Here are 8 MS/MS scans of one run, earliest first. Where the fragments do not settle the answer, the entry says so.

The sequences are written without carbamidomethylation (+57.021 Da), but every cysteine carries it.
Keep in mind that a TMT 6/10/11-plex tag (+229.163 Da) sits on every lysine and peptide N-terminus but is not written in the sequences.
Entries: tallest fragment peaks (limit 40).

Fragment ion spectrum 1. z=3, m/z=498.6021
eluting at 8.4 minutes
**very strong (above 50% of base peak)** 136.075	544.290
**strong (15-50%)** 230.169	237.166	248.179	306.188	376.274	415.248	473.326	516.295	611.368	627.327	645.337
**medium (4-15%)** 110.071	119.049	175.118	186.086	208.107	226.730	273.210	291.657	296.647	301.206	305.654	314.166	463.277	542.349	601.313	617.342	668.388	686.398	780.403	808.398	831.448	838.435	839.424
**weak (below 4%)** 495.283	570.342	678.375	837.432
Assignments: 136.08 [Imm-Y], 544.29 [b(3)], 473.33 [y(2)], 645.34 [b(4)], 230.17 [whole tag], 376.27 [y(1)], 415.25 [b(2)], 611.37 [y(4)-H2O], 627.33 [b(4)-H2O], 237.17 [y(2)++], 516.30 [a(3)], 306.19 [y(4)-H2O++], 617.34 [a(4)], 301.21 [b(1)], 542.35 [y(3)], 686.40 [y(5)], 668.39 [y(5)-H2O], 780.40 [a(5)], 831.45 [y(6)-H2O], 808.40 [b(5)], 273.21 [a(1)]
Peptide call: ANETYGSS[-18.0106]PK - 70% or ANETYGS[-18.0106]SPK - 20%
Measured neutral mass: 1492.784 Da

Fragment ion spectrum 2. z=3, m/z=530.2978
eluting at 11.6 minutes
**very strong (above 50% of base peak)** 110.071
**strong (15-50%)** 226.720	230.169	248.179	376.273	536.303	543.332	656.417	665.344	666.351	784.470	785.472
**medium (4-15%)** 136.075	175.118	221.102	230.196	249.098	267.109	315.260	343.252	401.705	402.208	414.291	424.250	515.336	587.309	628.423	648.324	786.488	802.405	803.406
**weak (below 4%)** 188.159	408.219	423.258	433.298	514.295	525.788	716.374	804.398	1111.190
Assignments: 110.07 [Imm-H], 543.33 [b(3)], 230.17 [whole tag], 536.30 [y(2)], 666.35 [y(3) 13C], 376.27 [y(1)], 656.42 [b(4)], 665.34 [y(3)], 785.47 [b(5) 13C], 784.47 [b(5)], 414.29 [b(2)], 343.25 [b(1)], 249.10 [internal HE-H2O], 803.41 [y(4) 13C], 515.34 [a(3)], 648.32 [y(3)-NH3], 786.49 [b(5) 13C2], 802.41 [y(4)], 402.21 [y(4)++ 13C], 628.42 [a(4)], 315.26 [a(1)], 267.11 [internal HE], 401.71 [y(4)++], 525.79 [b(7)++], 804.40 [y(4) 13C2]
Peptide call: IAEIQHECK picked at isotope +3 - 99%
Explained intensity: 77%
Bonds covered: 8 of 8
Measured neutral mass: 1587.872 Da (M+3 peak)

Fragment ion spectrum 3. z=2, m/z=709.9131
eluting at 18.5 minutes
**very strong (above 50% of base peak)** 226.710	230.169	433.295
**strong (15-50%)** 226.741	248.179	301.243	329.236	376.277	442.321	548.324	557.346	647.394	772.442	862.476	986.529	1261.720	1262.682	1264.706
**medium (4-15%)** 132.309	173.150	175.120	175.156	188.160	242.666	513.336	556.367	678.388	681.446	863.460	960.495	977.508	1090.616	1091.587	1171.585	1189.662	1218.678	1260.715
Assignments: 230.17 [whole tag], 433.30 [y(2)], 329.24 [b(1)], 301.24 [a(1)], 442.32 [b(2)], 647.39 [y(4)], 376.28 [y(1)], 772.44 [b(5)], 548.32 [y(3)], 986.53 [b(7)], 863.46 [y(6)], 977.51 [y(7)], 1090.62 [y(8)], 556.37 [b(3)], 960.50 [y(7)-NH3]
Peptide call: VLNTN[+0.9840]VDGK - 60% or VLN[+0.9840]TNVDGK - 40%
Measured neutral mass: 1417.812 Da

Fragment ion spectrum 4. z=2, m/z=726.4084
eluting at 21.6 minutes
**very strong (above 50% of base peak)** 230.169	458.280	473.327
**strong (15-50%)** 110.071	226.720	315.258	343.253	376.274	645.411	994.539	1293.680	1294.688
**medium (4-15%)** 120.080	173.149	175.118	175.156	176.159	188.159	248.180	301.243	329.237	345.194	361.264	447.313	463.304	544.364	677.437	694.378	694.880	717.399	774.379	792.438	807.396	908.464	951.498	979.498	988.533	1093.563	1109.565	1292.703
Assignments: 230.17 [whole tag], 458.28 [b(2)], 473.33 [y(2)], 376.27 [y(1)], 343.25 [b(1)], 315.26 [a(1)], 645.41 [y(4)], 994.54 [y(7)], 979.50 [b(7)], 1109.57 [y(8)], 717.40 [p-H2O++], 544.36 [y(3)], 951.50 [a(7)], 120.08 [Imm-F]
Peptide call: IN[+0.9840]SFDTAPK - 99%
Precursor mass error: -3.5 ppm
Explained intensity: 59%
Bonds covered: 6 of 8
Measured neutral mass: 1450.802 Da

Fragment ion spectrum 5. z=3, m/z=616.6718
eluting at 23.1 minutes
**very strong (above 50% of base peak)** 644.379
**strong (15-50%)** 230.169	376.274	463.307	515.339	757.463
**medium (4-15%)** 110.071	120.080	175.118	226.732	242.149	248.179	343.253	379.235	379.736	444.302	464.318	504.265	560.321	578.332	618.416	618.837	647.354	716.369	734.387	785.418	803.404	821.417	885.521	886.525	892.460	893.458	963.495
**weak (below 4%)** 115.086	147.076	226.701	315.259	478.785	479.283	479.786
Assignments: 644.38 [b(4)], 230.17 [whole tag], 757.46 [b(5)], 515.34 [b(3)], 463.31 [y(2)], 376.27 [y(1)], 647.35 [y(4)], 242.15 [internal LQ], 821.42 [y(6)], 734.39 [y(5)], 803.40 [y(6)-H2O], 885.52 [b(6)], 343.25 [b(1)], 560.32 [y(3)-H2O], 444.30 [b(2)], 716.37 [y(5)-H2O], 464.32 [y(2) 13C], 578.33 [y(3)], 963.50 [y(8)], 892.46 [y(7)], 315.26 [a(1)]
Peptide call: ITAELQAASSS[-18.0106]DSK - 60% or ITAELQAASSSD[-18.0106]SK - 20% or ITAELQAASS[-18.0106]SDSK - 10%
Measured neutral mass: 1846.994 Da

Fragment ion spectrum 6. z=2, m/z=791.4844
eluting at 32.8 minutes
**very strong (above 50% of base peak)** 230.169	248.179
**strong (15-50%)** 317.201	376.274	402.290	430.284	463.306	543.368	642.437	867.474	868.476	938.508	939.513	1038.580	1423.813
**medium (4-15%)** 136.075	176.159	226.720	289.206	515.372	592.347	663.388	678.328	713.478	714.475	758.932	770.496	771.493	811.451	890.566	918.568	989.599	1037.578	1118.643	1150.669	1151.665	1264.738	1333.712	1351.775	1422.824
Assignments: 230.17 [whole tag], 430.28 [b(2)], 543.37 [b(3)], 317.20 [b(1)], 642.44 [b(4)], 939.51 [y(7) 13C], 1038.58 [y(8) 13C], 376.27 [y(1)], 868.48 [y(6) 13C], 463.31 [y(2)], 938.51 [y(7)], 402.29 [a(2)], 867.47 [y(6)], 1151.67 [y(9) 13C], 663.39 [y(4)], 1037.58 [y(8)], 714.48 [b(5) 13C], 713.48 [b(5)], 592.35 [y(3)], 771.49 [b(6) 13C], 770.50 [b(6)], 515.37 [a(3)], 289.21 [a(1)], 1150.67 [y(9)]
Peptide call: SIIVAGFAESK picked at isotope +2 - 90%
Explained intensity: 68%
Bonds covered: 10 of 10
Measured neutral mass: 1580.954 Da (M+2 peak)

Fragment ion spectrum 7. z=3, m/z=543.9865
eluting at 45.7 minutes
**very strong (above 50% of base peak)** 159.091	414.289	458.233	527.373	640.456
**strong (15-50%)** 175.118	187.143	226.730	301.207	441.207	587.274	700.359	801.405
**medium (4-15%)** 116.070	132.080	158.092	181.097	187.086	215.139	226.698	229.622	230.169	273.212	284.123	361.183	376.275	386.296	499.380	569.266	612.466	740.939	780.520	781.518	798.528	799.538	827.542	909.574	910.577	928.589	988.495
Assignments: 159.09 [Imm-W], 458.23 [y(4)], 527.37 [b(3)], 640.46 [b(4)], 414.29 [b(2)], 175.12 [y(1)], 301.21 [b(1)], 700.36 [y(6)], 441.21 [y(4)-NH3], 801.41 [y(7)], 587.27 [y(5)], 187.14 [internal TL-CO], 230.17 [whole tag], 215.14 [internal TL], 386.30 [a(2)], 284.12 [internal EPG], 361.18 [y(3)], 910.58 [b(6)-H2O 13C], 229.62 [y(4)++], 569.27 [y(5)-H2O], 909.57 [b(6)-H2O], 612.47 [a(4)], 499.38 [a(3)], 158.09 [y(1)-NH3], 273.21 [a(1)]
Peptide call: AILLWTLEPGER picked at isotope +3 - 99%
Explained intensity: 85%
Bonds covered: 10 of 11
Measured neutral mass: 1628.938 Da (M+3 peak)

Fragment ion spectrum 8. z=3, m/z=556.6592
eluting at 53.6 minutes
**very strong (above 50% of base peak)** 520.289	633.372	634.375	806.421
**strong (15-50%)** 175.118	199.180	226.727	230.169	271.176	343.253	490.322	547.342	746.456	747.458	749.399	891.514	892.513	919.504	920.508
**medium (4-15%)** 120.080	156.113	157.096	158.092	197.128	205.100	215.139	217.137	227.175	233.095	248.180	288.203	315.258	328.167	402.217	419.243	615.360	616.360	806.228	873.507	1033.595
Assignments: 806.42 [b(6)], 634.38 [b(4)], 633.37 [y(5)], 520.29 [y(4)], 175.12 [y(1)], 920.51 [b(7) 13C], 343.25 [b(1)], 749.40 [b(5)], 919.50 [b(7)], 747.46 [y(6) 13C], 746.46 [y(6)], 892.51 [a(7) 13C], 230.17 [whole tag], 271.18 [y(2)-NH3], 891.51 [a(7)], 490.32 [b(2)], 547.34 [b(3)], 199.18 [internal LI-CO], 315.26 [a(1)], 419.24 [y(3)], 120.08 [Imm-F], 233.10 [internal TM], 616.36 [b(4)-H2O], 288.20 [y(2)], 158.09 [y(1)-NH3], 215.14 [internal IT], 402.22 [y(3)-NH3], 205.10 [internal FG], 197.13 [internal IT-H2O], 227.18 [internal LI], 615.36 [y(5)-H2O]
Peptide call: IFGSDGLIITMLR picked at isotope +3 - 99%
Explained intensity: 91%
Bonds covered: 12 of 12
Measured neutral mass: 1666.956 Da (M+3 peak)

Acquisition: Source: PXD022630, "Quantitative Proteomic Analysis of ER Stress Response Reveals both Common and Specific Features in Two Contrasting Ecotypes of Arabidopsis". Species sampled: Arabidopsis thaliana. Sample details: material: whole seedlings. Peptides were produced with trypsin as the protease. Instrument and fragmentation method: Q Exactive, HCD.